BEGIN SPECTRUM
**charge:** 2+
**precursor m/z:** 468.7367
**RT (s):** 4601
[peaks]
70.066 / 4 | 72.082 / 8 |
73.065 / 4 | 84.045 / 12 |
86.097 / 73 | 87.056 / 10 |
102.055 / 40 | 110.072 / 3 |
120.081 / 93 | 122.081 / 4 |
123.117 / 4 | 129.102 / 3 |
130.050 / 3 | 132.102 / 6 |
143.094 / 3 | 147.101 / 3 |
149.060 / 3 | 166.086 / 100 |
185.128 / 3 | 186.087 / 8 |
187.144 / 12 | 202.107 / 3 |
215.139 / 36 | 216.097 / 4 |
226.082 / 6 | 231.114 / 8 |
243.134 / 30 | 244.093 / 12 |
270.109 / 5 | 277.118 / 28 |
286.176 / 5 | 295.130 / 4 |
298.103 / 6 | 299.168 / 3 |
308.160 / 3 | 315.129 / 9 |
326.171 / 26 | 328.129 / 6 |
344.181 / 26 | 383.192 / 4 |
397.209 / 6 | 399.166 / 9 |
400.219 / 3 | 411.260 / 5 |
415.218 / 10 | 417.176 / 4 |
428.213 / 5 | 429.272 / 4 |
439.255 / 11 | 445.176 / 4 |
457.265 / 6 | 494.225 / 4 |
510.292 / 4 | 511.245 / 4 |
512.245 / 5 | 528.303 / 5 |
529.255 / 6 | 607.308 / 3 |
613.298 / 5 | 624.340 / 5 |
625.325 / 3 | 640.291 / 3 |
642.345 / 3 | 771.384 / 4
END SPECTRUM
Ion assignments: 166.086: y1, 295.130: y2, 243.134: b2, 344.181: b3, 457.265: b4, 528.303: b5, 642.345: b6, 771.384: b7, 277.118: y2-H2O, 326.171: b3-H2O, 439.255: b4-H2O, 510.292: b5-H2O, 624.340: b6-H2O, 625.325: b6-NH3, 215.139: a2, 429.272: a4, 185.128: internal IA, 186.087: internal AN, 216.097: internal NE-CO, 226.082: internal NE-H2O, 244.093: internal NE, 286.176: internal TIA, 315.129: internal ANE, 400.219: internal TIAN, 415.218: internal ETIA, 428.213: internal IANE, 84.045: imm(E-H2O), 86.097: imm(L/I), 87.056: imm(N), 102.055: imm(E), 120.081: imm(F)
Potential peptides:
#1 IETIANEF, 99%
Modified residues: none; Elemental formula: C42H65N9O15; Explained intensity: 79%; Cleavages seen: 6 of 7; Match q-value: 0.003; Protein: Heat shock protein 105 kDa (HSPH1, Q92598); Location: 23-30

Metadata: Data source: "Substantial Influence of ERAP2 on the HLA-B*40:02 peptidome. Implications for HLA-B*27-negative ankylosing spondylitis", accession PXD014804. The sample analysed here came from Homo sapiens. Sample details: strain: HMy2.C1R transfected with HLA-B*40:02; material: B lymphoblastoid cells; extract: HLA class I-bound peptides (W6/32 immunoaffinity, acid elution). Keep in mind that nobody digested this sample with a protease before measuring it. Data were collected with HCD fragmentation on Q Exactive.